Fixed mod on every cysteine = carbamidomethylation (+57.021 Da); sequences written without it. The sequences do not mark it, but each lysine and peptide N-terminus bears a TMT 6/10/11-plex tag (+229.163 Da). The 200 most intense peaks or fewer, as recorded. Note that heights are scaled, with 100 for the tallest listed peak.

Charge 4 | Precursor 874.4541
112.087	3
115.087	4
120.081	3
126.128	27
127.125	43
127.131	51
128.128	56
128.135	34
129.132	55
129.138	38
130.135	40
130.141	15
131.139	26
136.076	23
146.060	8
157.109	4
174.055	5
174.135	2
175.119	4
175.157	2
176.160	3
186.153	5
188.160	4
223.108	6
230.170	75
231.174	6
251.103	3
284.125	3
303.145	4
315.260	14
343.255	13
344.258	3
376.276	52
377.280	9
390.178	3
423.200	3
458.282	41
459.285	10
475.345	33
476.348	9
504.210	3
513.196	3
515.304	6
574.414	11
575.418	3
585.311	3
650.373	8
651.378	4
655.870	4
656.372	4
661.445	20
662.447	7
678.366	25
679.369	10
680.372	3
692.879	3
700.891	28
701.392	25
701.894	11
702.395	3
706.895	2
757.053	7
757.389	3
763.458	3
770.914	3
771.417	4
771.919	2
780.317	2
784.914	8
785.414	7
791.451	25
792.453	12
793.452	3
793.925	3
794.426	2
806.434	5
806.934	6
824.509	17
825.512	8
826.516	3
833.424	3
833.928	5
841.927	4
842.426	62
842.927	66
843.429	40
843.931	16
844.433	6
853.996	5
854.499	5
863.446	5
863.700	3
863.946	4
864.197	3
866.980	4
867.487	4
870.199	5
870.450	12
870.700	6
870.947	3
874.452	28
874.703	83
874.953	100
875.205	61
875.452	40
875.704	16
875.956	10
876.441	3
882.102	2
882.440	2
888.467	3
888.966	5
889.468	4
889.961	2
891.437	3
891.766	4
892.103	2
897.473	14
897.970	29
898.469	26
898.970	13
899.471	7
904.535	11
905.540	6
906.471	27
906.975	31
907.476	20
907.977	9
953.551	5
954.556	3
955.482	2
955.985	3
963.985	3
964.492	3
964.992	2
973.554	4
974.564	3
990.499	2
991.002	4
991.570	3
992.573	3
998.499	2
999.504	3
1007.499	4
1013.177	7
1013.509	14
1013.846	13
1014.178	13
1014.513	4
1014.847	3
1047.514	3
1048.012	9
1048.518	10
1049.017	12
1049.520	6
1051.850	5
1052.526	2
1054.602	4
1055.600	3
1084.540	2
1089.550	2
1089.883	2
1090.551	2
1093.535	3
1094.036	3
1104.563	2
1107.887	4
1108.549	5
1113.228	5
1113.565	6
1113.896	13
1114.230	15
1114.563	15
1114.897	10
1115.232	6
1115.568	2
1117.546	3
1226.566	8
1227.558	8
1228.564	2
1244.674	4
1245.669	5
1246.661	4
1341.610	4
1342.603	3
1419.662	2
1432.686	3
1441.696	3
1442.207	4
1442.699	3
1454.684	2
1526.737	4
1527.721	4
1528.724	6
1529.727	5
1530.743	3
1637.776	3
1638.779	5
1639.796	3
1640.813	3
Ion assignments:
ion	m/z
imm R-NH3	112.087
tag reporter	126.128
tag reporter	127.125
tag reporter	127.131
tag reporter	128.128
tag reporter	128.135
tag reporter	129.132
tag reporter	129.138
tag reporter	130.135
tag reporter	130.141
tag reporter	131.139
imm Y	136.076
int(SY-CO)	223.108
cleaved tag	230.170
cleaved tag M+1	231.174
int(SY)	251.103
int(PAD)	284.125
a1	315.260
b1	343.255
b1 M+1	344.258
y1	376.276
y1 M+1	377.280
b2	458.282
b2 M+1	459.285
y2	475.345
y2 M+1	476.348
b3	515.304
y3	574.414
y3 M+1	575.418
a4	650.373
a4 M+1	651.378
b9++	655.870
b9++ M+1	656.372
y4	661.445
y4 M+1	662.447
b4	678.366
b4 M+1	679.369
b4 M+2	680.372
y9++	700.891
y9++ M+1	701.392
y9++ M+2	701.894
y9++ M+3	702.395
a5	763.458
b11++	784.914
b11++ M+1	785.414
b5	791.451
b5 M+1	792.453
b5 M+2	793.452
y11++	793.925
y11++ M+1	794.426
y5	824.509
y5 M+1	825.512
y5 M+2	826.516
b12-H2O++	833.424
b12-H2O++ M+1	833.928
b12++	842.426
b12++ M+1	842.927
b12++ M+2	843.429
b12++ M+3	843.931
precursor-NH3++++	870.199
precursor-NH3++++ M+1	870.450
precursor-NH3++++ M+2	870.700
precursor-NH3++++ M+3	870.947
precursor++++	874.452
precursor++++ M+1	874.703
precursor++++ M+2	874.953
precursor++++ M+3	875.205
y13-H2O++	897.473
y13-NH3++	897.970
y13-NH3++ M+1	898.469
y13-NH3++ M+2	898.970
y13-NH3++ M+3	899.471
b6	904.535
b6 M+1	905.540
y6	953.551
y6 M+1	954.556
y14-NH3++	955.482
y14-NH3++ M+1	955.985
y14++	963.985
y14++ M+1	964.492
y14++ M+2	964.992
b7-H2O	973.554
b7-H2O M+1	974.564
b15++	990.499
b15++ M+1	991.002
b7	991.570
b7 M+1	992.573
y23+++	1013.177
y23+++ M+1	1013.509
y23+++ M+2	1013.846
y23+++ M+3	1014.178
b16++	1048.012
b16++ M+1	1048.518
b16++ M+2	1049.017
b16++ M+3	1049.520
y7	1054.602
y7 M+1	1055.600
b17-NH3++	1117.546
y8	1244.674
y8 M+1	1245.669
y8 M+2	1246.661
Candidate: IDGYIISYREEDQPADRW[Trp->Kynurenin]TEYSVVK, probability 90%
PTMs: oxidation to kynurenine on W18
Molecular formula: C151[13C]8H242N36[15N]2O50
Mass error: +2.9 ppm
Matched intensity: 76%
Protein: Titin (Ttn, A2ASS6)
Protein positions: 20619-20643
Measured neutral mass: 3493.787 Da

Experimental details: This one is from Mus musculus. Experimental condition: strain: C57BL/6 background; material: tibialis anterior muscle; health: mixed: healthy and Duchenne muscular dystrophy models; time: 16 weeks of age; multiplexed genotypes: wild type, mdx, mdx52 (3 mice each); fraction: IEF fraction 33. Digestion: trypsin. Instrument: Q Exactive (fragmentation by HCD).